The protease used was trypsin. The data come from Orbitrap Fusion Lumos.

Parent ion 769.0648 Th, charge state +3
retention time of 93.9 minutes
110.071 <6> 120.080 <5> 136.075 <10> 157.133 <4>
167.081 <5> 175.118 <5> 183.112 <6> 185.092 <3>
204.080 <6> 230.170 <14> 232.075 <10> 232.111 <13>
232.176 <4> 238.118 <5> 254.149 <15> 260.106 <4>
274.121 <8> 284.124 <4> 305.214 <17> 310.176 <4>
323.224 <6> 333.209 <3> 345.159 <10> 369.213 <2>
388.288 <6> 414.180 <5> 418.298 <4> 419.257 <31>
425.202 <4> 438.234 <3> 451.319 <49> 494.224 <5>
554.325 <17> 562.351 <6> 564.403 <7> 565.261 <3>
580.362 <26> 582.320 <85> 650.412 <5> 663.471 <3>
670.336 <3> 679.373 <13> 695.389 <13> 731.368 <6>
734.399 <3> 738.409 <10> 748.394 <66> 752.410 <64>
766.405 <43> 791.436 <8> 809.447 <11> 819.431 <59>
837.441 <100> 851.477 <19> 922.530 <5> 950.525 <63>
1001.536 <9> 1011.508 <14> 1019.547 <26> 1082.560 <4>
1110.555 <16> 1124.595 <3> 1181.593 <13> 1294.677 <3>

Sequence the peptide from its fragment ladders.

Converting the precursor at m/z 769.0648 (3+) to neutral mass gives 2304.173 Da.

Starting from water plus a proton (19.018), the y series reads from the C-terminus:
y1 451.319: +432.301 = K(+304.21)
y2 580.362: +129.043 = E
y3 695.389: +115.027 = D
y4 752.410: +57.021 = G
y5 851.477: +99.067 = V
y6 1011.508: +160.031 = C(+57.02)
y7 1124.595: +113.087 = L/I
Last y ion to MH+: 1180.58 = a stretch of undetermined residues

b series from the N-terminal end, starting value H+ (1.007):
b1 419.257: +418.250 = N with the terminal +304.21
b2 582.320: +163.063 = Y
b3 679.373: +97.053 = P
b4 766.405: +87.032 = S
b5 837.441: +71.036 = A
b6 950.525: +113.084 = L/I
b7 1110.555: +160.030 = C(+57.02)
b8 1181.593: +71.038 = A
b9 1294.677: +113.084 = L/I

Result: [TMTpro]-NYPSALC[Carbamidomethyl]ALC[Carbamidomethyl]VGDEK[TMTpro], 2304.174 Da (calculated). The masses do not tell L from I, so that choice is not read from the ladders.

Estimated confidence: 0.99
Ions assigned: 451.32 y1 +K[TMTpro]; 580.36 y2 +E; 695.39 y3 +D; 752.41 y4 +G; 851.48 y5 +V; 1011.51 y6 +C[Carbamidomethyl]; 1124.60 y7 +L; 419.26 b1 +[TMTpro]-N; 582.32 b2 +Y; 679.37 b3 +P; 766.41 b4 +S; 837.44 b5 +A; 950.53 b6 +L; 1110.56 b7 +C[Carbamidomethyl]; 1181.59 b8 +A; 1294.68 b9 +L; 562.35 y2-H2O; 734.40 y4-H2O; 748.39 b4-H2O; 819.43 b5-H2O; 554.33 a2; 738.41 a4; 809.45 a5; 922.53 a6; 1082.56 a7; 167.08 PS-H2O internal; 185.09 PS internal; 204.08 C[Carbamidomethyl]A-CO internal; 232.08 C[Carbamidomethyl]A internal; 232.11 C[Carbamidomethyl]V-CO internal; 260.11 C[Carbamidomethyl]V internal; 274.12 LC[Carbamidomethyl] internal; 345.16 ALC[Carbamidomethyl] internal; 369.21 PSAL internal; 136.08 imm. Y; 305.21 tag ion